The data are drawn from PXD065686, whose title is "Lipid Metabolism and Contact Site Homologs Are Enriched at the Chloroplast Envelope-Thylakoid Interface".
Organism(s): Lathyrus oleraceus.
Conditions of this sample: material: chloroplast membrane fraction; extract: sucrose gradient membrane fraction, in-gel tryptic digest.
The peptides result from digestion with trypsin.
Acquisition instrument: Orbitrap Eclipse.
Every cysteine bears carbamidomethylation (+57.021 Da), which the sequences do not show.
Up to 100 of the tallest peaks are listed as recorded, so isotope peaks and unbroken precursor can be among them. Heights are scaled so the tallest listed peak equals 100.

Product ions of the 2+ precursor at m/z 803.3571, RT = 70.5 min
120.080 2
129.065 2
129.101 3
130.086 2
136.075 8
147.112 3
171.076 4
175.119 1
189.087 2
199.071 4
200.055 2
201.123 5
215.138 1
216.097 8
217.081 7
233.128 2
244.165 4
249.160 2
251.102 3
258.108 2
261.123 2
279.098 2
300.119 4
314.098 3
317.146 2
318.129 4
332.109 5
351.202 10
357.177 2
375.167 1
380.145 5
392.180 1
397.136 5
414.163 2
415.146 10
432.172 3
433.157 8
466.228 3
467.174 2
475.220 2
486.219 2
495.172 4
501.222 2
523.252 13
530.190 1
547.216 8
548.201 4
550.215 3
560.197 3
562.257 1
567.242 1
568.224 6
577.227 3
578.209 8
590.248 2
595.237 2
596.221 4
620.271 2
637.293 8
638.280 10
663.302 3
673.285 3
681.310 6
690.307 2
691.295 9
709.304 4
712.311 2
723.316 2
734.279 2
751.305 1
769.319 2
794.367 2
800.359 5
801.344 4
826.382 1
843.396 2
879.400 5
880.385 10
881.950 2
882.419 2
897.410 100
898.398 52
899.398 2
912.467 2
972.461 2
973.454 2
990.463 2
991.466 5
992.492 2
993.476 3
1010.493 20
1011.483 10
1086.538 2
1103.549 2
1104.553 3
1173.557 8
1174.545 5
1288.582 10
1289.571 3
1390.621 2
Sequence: TN(+0.98)TDYLPYNGDGFK (prob. 0.95)
PTMs: deamidation on N2
Chemical formula: C72H100N16O26
Precursor mass error: +0.1 ppm
Matched intensity: 62%
Backbone bonds with an ion: 11 of 13
Neutral mass: 1604.700 Da
Order not fixed by the main ion series: T1-N2, G12-F13
Peak assignments: 897.410: y8; 1010.493: y9; 523.252: y5; 415.146: b4-18; 880.385: y8-17; 1288.582: y11; 351.202: y3; 691.295: b6-18; 547.216: int(PYNGD); 578.209: b5-18; 136.075: imm. Y; 1173.557: y10; 637.293: y6; 433.157: b4; 217.081: b2; 568.224: a5; 681.310: a6; 332.109: int(N(+0.98)TD); 879.400: y8-18; 800.359: y7; 380.145: int(TDY); 318.129: b3; 300.119: b3-18; 199.071: b2-18; 596.221: b5; 495.172: int(N(+0.98)TDY); 709.304: b6; 129.101: y1-18; 147.112: y1; 314.098: int(N(+0.98)TD-18); 466.228: y4; 993.476: y9-17; 251.102: int(DY-28); 279.098: int(DY); 620.271: y6-17; 233.128: int(PY-28); 130.086: y1-17; 992.492: y9-18; 261.123: int(PY); 120.080: imm. F; 200.055: b2-17; 189.087: a2; 392.180: int(DYL); 375.167: int(PYN)